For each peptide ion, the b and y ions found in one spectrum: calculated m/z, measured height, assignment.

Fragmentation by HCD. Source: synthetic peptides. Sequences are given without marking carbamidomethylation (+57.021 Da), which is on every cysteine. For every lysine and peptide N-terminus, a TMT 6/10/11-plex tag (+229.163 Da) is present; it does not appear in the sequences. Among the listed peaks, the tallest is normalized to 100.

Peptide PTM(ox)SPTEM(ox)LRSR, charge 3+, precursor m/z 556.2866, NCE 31
175.119	100	y1
339.689	50	y5++
503.261	50	y8++
662.338	100	b4

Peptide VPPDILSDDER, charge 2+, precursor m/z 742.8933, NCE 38
175.119	30	y1
304.162	100	y2
329.239	92	b1
419.188	25	y3
426.291	4	b2
530.251	5	y9++
534.215	3	y4
578.778	23	y10++
621.247	8	y5
638.371	15	b4
734.332	8	y6
751.455	6	b5
847.416	28	y7
864.539	2	b6
962.443	10	y8
1059.495	12	y9
1066.598	1	b8
1156.548	42	y10
1181.625	2	b9
1310.668	1	b10

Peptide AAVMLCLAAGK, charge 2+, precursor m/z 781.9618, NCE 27
301.207	55	b1
372.244	62	b2
376.276	45	y1
433.297	83	y2
471.313	100	b3
504.334	67	y3
575.371	67	y4
602.353	73	b4
688.456	37	y5
715.437	69	b5
848.486	77	y6
875.468	37	b6
961.570	40	y7
988.552	37	b7
1059.589	41	b8
1092.611	62	y8
1130.626	28	b9
1191.679	19	y9
1262.716	22	y10

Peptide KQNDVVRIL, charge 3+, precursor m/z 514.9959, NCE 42
132.102	5	y1
245.186	3	y2
294.218	7	b1++
358.247	5	b2++
401.287	5	y3
415.268	7	b3++
472.782	100	b4++
500.355	4	y4
522.316	32	b5++
571.850	16	b6++
587.428	1	b1
599.424	19	y5
714.451	3	y6
828.494	3	y7
944.557	1	b4
956.552	4	y8

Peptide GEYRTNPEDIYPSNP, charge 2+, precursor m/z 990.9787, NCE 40
116.071	11	y1
230.114	5	y2
287.192	3	b1
317.146	5	y3
414.198	6	y4
416.234	9	b2
524.275	2	b7++
579.298	3	b3
588.796	9	b8++
646.309	100	b9++
702.852	9	b10++
735.399	3	b4
784.383	5	b11++
836.446	2	b5
933.447	15	b14++
950.489	4	b6
1176.585	3	b8
1291.612	29	b9

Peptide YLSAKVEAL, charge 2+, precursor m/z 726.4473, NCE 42
132.102	3	y1
203.139	3	y2
393.234	100	b1
506.318	49	b2
511.326	47	b5++
560.860	20	b6++
593.350	44	b3
625.381	43	b7++
660.900	9	b8++
664.387	29	b4
788.508	13	y5
859.545	9	y6
946.577	18	y7
1059.661	12	y8
1249.756	1	b7

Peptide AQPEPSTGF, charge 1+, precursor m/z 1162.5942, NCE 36
166.086	3	y1
223.108	5	y2
301.207	70	b1
324.155	7	y3
411.187	4	y4
429.266	100	b2
508.240	24	y5
526.319	8	b3
655.361	40	b4
734.336	4	y7
752.414	2	b5
839.446	5	b6
940.494	2	b7
997.515	2	b8

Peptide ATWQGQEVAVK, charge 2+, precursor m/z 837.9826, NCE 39
301.207	61	b1
376.276	100	y1
402.255	72	b2
475.344	43	y2
544.319	5	y8++
546.381	56	y3
588.334	31	b3
645.450	28	y4
716.393	35	b4
773.414	13	b5
774.492	14	y5
901.473	16	b6
959.572	27	y7
1030.516	35	b7
1087.631	11	y8
1129.584	21	b8
1200.621	20	b9
1273.710	8	y9
1299.689	10	b10
1374.758	6	y10

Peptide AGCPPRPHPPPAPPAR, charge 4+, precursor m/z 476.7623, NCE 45
172.108	2	y3++
175.119	54	y1
220.634	16	y4++
246.156	4	y2
301.207	12	b1
304.679	11	y6++
343.209	26	y3
353.206	12	y7++
358.229	15	b2
434.737	40	b6++
440.262	68	y4
483.263	18	b7++
511.299	27	y5
518.259	61	b3
551.793	100	b8++
600.319	4	b9++
608.352	78	y6
615.312	5	b4
705.404	20	y7
868.466	3	b6
965.519	7	b7

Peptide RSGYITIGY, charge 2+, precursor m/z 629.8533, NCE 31
182.081	28	y1
239.103	43	y2
347.198	10	b4++
352.187	8	y3
386.271	5	b1
403.740	17	b5++
453.234	2	y4
454.264	100	b6++
473.303	2	b2
510.806	62	b7++
530.325	4	b3
539.316	64	b8++
693.388	15	b4
806.472	23	b5
907.520	64	b6
1020.604	15	b7
1077.625	12	b8

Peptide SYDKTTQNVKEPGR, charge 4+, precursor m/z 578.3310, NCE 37
175.119	5	y1
317.202	1	b1
329.193	16	y3
476.779	2	b4++
527.303	2	b5++
572.677	9	y11+++
577.827	3	b6++
578.835	100	y8++
595.292	7	b3
618.363	4	b10+++
629.359	1	y9++
641.856	3	b7++
661.377	19	b11+++
665.374	1	y13+++
698.877	4	b8++
712.735	8	b13+++

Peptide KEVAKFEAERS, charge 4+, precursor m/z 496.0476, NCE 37
106.050	8	y1
262.151	37	y2
294.218	20	b1++
358.739	70	b2++
391.194	4	y3
408.273	22	b3++
415.283	33	b5+++
443.792	14	b4++
462.231	34	y4
464.306	24	b6+++
507.320	100	b7+++
530.999	52	b8+++
548.303	7	y7++
574.013	72	b9+++
583.822	25	y8++
591.273	8	y5
633.356	17	y9++
697.878	15	y10++
716.471	3	b2
738.342	10	y6

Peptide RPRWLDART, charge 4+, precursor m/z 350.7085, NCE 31
120.066	7	y1
193.639	21	b1++
213.813	11	b3+++
275.840	6	b4+++
276.167	11	y2
313.534	3	b5+++
320.216	18	b3++
347.204	100	y3
351.877	78	b6+++
375.556	6	b7+++
386.271	2	b1
413.256	11	b4++
462.231	71	y4
469.798	6	b5++
483.324	6	b2
507.778	20	y8++
527.311	16	b6++
562.830	10	b7++
575.315	13	y5
761.394	8	y6

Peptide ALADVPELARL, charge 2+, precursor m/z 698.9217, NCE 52
288.203	6	y2
301.207	62	b1
359.240	25	y3
414.291	27	b2
472.324	7	y4
485.328	14	b3
600.355	100	b4
601.367	18	y5
698.420	5	y6
699.424	18	b5
796.477	2	b6
797.488	8	y7
925.519	2	b7
983.552	1	y9